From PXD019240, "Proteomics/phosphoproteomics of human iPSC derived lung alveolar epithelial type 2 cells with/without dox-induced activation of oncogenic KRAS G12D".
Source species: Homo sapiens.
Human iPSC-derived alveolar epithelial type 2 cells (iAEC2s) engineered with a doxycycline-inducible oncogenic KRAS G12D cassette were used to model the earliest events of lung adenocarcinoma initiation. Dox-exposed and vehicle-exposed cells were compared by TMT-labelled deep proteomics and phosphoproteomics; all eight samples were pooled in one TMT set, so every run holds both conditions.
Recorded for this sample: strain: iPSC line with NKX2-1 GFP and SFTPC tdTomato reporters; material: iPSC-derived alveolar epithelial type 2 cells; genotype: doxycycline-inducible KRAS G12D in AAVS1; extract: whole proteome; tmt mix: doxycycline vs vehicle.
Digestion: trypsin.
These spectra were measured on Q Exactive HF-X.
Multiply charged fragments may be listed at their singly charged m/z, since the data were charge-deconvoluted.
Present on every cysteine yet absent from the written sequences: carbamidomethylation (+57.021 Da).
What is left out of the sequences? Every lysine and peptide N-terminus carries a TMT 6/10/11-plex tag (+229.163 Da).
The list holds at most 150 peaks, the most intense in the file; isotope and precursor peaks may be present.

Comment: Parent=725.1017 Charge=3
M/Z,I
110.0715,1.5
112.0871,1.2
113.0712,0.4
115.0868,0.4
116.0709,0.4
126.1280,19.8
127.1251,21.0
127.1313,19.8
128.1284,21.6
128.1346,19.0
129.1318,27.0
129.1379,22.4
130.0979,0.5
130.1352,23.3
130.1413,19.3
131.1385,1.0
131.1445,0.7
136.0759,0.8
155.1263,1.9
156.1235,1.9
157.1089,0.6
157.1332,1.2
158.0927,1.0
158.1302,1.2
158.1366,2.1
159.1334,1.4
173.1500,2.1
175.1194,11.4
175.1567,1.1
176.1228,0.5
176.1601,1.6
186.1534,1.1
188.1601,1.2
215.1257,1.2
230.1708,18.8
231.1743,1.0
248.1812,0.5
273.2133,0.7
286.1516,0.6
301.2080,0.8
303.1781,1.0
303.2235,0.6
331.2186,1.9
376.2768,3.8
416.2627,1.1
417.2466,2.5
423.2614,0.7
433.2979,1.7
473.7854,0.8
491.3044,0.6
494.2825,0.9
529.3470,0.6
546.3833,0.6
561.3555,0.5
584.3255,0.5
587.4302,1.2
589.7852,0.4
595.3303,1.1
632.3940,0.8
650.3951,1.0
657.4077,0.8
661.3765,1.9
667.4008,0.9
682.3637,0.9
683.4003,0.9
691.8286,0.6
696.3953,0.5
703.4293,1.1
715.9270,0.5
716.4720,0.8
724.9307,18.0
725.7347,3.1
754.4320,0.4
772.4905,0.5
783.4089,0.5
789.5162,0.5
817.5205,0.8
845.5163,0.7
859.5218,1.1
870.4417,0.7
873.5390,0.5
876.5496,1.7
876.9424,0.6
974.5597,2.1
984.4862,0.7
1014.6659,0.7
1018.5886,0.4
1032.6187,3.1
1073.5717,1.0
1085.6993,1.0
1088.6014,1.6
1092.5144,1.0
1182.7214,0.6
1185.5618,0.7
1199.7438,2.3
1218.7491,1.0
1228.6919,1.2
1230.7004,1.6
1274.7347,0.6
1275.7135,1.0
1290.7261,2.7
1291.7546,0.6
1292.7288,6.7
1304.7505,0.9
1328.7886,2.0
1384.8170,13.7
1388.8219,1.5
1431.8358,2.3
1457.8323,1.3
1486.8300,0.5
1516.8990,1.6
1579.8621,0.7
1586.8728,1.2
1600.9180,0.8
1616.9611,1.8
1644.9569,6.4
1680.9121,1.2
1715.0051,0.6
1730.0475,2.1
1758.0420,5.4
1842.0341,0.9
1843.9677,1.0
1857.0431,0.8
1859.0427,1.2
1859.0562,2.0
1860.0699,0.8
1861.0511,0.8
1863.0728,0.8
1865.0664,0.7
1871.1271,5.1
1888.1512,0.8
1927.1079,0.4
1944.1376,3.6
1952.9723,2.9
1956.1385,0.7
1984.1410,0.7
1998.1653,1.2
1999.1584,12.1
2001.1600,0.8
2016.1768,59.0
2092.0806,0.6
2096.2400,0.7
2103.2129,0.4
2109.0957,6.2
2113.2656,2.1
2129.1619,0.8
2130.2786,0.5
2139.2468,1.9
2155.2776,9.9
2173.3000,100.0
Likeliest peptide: KEEENAKQILQR (prob. 0.99)
Molecular formula: C86[13C]12H168N23[15N]3O28; Theoretical neutral mass: 2172.2835 Da; Precursor mass error: -0.1 ppm; Matched intensity: 61%; Backbone bonds with an ion: 11 of 11; From protein: Solute carrier family 2, facilitated glucose transporter member 3 (SLC2A3, P11169); Residues: 217-228; Taxon: Homo sapiens; Measured neutral mass: 2172.283 Da; Residues the ladder does not order: none
Peak annotations:
| m/z | ion |
|---|---|
| 175.1194 | y1 |
| 303.1781 | y2 |
| 416.2627 | y3 |
| 529.3470 | y4 |
| 657.4077 | y5 |
| 1014.6659 | y6 |
| 1085.6993 | y7 |
| 1199.7438 | y8 |
| 1328.7886 | y9 |
| 1457.8323 | y10 |
| 1586.8728 | y11 |
| 587.4302 | b1 |
| 716.4720 | b2 |
| 845.5163 | b3 |
| 423.2614 | b3++ |
| 974.5597 | b4 |
| 1088.6014 | b5 |
| 1516.8990 | b7 |
| 1644.9569 | b8 |
| 1758.0420 | b9 |
| 1871.1271 | b10 |
| 157.1089 | y1-H2O |
| 158.0927 | y1-NH3 |
| 286.1516 | y2-NH3 |
| 1182.7214 | y8-NH3 |
| 817.5205 | a3 |
| 1616.9611 | a8 |
| 1730.0475 | a9 |
| 2173.3000 | p |
| 112.0871 | immonium R-NH3 |
| 230.1708 | cleaved tag |
| 126.1280 | reporter |
| 127.1251 | reporter |
| 127.1313 | reporter |
| 128.1284 | reporter |
| 128.1346 | reporter |
| 129.1318 | reporter |
| 129.1379 | reporter |
| 130.1352 | reporter |
| 130.1413 | reporter |
| 131.1385 | reporter |
| 131.1445 | reporter |
| 176.1228 | y1 isotope |
| 231.1743 | cleaved tag isotope |